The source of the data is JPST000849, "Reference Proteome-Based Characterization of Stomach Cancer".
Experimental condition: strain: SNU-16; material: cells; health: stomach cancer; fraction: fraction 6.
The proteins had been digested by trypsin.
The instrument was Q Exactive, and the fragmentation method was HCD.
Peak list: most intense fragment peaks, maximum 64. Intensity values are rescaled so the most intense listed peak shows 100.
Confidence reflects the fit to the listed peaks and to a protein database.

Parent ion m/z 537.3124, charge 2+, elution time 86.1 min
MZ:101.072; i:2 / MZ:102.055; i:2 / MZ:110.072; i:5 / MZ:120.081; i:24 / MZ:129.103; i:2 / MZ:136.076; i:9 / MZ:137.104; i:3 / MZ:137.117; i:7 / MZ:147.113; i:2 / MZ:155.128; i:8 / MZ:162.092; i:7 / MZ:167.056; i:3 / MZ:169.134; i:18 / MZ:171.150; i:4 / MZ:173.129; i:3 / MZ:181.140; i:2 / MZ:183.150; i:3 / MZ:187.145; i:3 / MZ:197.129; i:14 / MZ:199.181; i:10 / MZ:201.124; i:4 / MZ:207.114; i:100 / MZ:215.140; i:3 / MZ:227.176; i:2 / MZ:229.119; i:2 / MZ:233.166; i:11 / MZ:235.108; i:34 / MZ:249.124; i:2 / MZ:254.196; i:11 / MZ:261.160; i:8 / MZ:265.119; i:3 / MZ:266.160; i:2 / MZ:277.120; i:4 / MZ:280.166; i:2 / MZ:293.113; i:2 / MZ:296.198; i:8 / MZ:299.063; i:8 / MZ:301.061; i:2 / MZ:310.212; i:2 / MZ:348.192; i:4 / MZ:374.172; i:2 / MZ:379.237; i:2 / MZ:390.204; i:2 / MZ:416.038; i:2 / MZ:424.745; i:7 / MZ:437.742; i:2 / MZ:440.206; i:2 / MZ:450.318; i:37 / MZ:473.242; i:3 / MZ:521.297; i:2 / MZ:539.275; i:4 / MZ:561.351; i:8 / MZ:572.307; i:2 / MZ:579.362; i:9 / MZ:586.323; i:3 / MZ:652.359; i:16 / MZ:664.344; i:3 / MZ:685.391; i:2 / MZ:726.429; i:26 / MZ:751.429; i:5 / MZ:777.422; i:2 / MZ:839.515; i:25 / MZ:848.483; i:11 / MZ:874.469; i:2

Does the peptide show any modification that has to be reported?
Yes, it is modified: a heavy SILAC label on K9.

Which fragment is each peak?
y1 +K[Label:13C(6)15N(2)] at 155.128, y2 +V at 254.196, y4 +PV at 450.318, y5 +E at 579.362, y6 +F at 726.429, y7 +L at 839.515, b2 +SF at 235.108, b3 +L at 348.192, y1-H2O at 137.117, y5-H2O at 561.351, a2 at 207.114, PV-CO internal at 169.134, PV internal at 197.129, FL-CO internal at 233.166, FE-CO internal at 249.124, FL internal at 261.160, FE internal at 277.120, PVV internal at 296.198, FEP internal at 374.172, LFE internal at 390.204, FEPV internal at 473.242, imm. E at 102.055, imm. F at 120.081

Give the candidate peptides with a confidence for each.
SFLFEPVVK[Label:13C(6)15N(2)] (99%)